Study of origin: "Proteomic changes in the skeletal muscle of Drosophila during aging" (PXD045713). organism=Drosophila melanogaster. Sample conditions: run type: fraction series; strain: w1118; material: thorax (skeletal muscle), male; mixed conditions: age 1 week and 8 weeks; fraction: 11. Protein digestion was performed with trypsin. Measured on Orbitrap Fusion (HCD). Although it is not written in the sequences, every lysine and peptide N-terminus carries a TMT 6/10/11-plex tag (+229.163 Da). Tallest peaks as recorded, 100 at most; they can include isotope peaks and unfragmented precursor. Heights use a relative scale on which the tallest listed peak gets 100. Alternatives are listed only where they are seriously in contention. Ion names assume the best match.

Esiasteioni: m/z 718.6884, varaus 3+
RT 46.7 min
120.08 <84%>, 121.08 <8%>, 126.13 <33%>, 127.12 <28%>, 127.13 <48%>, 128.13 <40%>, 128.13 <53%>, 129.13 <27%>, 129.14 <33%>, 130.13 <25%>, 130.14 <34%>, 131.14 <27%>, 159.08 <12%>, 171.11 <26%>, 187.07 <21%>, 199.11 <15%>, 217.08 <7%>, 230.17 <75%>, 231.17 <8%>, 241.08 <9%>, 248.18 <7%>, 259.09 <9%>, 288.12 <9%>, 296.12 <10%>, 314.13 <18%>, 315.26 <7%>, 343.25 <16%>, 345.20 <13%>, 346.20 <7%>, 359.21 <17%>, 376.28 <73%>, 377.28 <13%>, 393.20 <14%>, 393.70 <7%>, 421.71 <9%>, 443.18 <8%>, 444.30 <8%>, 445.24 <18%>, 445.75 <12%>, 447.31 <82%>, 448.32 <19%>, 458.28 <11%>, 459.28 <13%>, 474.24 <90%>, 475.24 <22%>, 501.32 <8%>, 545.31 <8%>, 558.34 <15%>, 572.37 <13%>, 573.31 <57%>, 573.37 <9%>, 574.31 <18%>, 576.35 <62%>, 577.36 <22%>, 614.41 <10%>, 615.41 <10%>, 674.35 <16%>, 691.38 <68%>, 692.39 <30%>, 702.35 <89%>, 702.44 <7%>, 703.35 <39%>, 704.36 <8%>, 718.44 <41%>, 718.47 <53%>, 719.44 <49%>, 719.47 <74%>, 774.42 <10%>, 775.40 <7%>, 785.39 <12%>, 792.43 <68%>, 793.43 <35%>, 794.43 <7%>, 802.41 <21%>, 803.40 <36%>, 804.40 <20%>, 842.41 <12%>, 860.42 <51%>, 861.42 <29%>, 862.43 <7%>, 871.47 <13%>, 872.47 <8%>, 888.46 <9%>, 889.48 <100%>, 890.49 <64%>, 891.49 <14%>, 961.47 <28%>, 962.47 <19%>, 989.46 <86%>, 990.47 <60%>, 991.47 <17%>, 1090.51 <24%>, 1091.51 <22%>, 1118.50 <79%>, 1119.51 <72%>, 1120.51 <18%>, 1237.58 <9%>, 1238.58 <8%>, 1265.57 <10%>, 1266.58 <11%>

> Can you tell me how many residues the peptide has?
It contains 15 residues.

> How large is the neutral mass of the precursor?
(m/z − 1.00728) × 3 = 2153.043 Da.

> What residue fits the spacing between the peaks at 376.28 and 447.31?
The gap amounts to 71.03; the matching residue is alanine (A) at residue mass 71.04.

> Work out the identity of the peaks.
376.28 y1 +K | 447.31 y2 +A | 576.35 y3 +E | 691.38 y4 +D | 792.43 y5 +T | 889.48 y6 +P | 445.24 y6++ | 359.21 b1 +E | 474.24 b2 +D | 573.31 b3 +V | 702.35 b4 +E | 803.40 b5 +T | 860.42 b6 +G | 989.46 b7 +E | 1118.50 b8 +E | 1265.57 b9 +F | 558.34 y3-H2O | 674.35 y4-NH3 | 774.42 y5-H2O | 775.40 y5-NH3 | 871.47 y6-H2O | 785.39 b5-H2O | 842.41 b6-H2O | 545.31 a3 | 961.47 a7 | 1090.51 a8 | 1237.58 a9 | 159.08 TG internal | 171.11 PT-CO internal | 187.07 GE internal | 199.11 PT internal | 217.08 TD internal | 241.08 EE-H2O internal | 259.09 EE internal | 288.12 ETG internal | 296.12 PTD-H2O internal | 314.13 PTD internal | 443.18 PTDE internal | 120.08 immonium F | 230.17 tag ion | 126.13 reporter ion | 127.12 reporter ion | 127.13 reporter ion | 128.13 reporter ion | 128.13 reporter ion | 129.13 reporter ion | 129.14 reporter ion | 130.13 reporter ion | 130.14 reporter ion | 131.14 reporter ion | 121.08 immonium F 13C | 231.17 tag ion 13C | 377.28 y1 13C | 445.75 y6++ 13C | 448.32 y2 13C | 475.24 b2 13C | 574.31 b3 13C | 577.36 y3 13C | 692.39 y4 13C | 703.35 b4 13C | 704.36 b4 13C2 | 793.43 y5 13C | 794.43 y5 13C2 | 804.40 b5 13C | 861.42 b6 13C | 862.43 b6 13C2 | 872.47 y6-H2O 13C | 890.49 y6 13C | 891.49 y6 13C2 | 962.47 a7 13C | 990.47 b7 13C | 991.47 b7 13C2 | 1091.51 a8 13C | 1119.51 b8 13C | 1120.51 b8 13C2 | 1238.58 a9 13C | 1266.58 b9 13C

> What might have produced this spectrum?
EDVETGEEFPTDEAK 0.99

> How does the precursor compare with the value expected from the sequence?
The calculated m/z comes out at 718.6879, for an error of +0.7 ppm.

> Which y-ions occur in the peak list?
y1, y2, y3, y4, y5 and y6.

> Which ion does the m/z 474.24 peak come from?
m/z 474.24 is due to b2, that is, the first 2 residues (ED), charge 1+.

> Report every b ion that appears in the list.
b1, b2, b3, b4, b5, b6, b7, b8 and b9.